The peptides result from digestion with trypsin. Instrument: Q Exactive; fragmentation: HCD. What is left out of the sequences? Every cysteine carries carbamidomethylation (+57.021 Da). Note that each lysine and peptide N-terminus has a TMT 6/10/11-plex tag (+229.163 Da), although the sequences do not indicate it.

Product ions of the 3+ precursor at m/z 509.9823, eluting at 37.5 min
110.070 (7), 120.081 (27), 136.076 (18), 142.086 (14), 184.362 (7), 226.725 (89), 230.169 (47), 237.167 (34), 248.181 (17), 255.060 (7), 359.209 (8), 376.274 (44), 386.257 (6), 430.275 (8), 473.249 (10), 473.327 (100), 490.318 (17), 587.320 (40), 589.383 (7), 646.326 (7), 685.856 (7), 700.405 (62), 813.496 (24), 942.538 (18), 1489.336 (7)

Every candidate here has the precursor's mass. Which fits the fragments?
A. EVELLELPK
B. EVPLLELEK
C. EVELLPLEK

Option A. Matching the b and y ions to the spectrum gives 8 for A, 2 for B and 5 for C.

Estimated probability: 99%
Fragment matches:
y2: 473.327
b4: 700.405
cleaved tag: 230.169
y1: 376.274
b3: 587.320
y2++: 237.167
b5: 813.496
b6: 942.538
b1: 359.209